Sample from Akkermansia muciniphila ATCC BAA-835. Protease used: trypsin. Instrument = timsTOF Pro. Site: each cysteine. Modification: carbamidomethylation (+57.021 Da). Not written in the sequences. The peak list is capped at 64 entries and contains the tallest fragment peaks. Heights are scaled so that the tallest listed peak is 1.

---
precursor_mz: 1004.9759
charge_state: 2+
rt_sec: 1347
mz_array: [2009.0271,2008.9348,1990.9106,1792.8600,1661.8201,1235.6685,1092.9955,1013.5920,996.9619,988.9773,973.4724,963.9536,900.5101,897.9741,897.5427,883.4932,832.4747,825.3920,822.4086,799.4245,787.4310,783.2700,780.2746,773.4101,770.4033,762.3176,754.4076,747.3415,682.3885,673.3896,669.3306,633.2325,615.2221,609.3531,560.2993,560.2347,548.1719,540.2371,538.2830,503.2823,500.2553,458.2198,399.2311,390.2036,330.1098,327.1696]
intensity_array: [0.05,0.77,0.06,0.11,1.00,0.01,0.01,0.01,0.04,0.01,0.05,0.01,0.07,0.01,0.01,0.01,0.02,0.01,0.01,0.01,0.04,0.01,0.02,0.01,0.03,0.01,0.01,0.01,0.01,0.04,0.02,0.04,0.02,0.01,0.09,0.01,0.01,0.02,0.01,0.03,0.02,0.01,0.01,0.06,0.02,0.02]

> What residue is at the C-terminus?
K, lysine.

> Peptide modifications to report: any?
Yes. Present: oxidation on M7.

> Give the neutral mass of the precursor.
First m/z − 1.00728, then × 2: 2007.937 Da.

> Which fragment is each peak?
* 390.2036 = y3
* 503.2823 = y4
* 560.2993 = y5
* 673.3896 = y6
* 787.4310 = y7
* 900.5101 = y8
* 1013.5920 = y9
* 1661.8201 = y15
* 1792.8600 = y16
* 633.2325 = b6
* 780.2746 = b7
* 770.4033 = y7-NH3
* 883.4932 = y8-NH3
* 822.4086 = y15-H2O++
* 330.1098 = b3-H2O
* 615.2221 = b6-H2O
* 2008.9348 = precursor

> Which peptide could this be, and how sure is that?
ESMPGMM(+15.99)DTILNLGLNEK (prob. 98%)

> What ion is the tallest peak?
At m/z 1661.8201 the ion is y15, which denotes the last 15 residues (PGMMDTILNLGLNEK), charge 1+.

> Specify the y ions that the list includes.
y3, y4, y5, y6, y7, y8, y9, y15 and y16.

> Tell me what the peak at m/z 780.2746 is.
The peak at m/z 780.2746 is the ion b7, which here means the first 7 residues (ESMPGMM), charge 1+.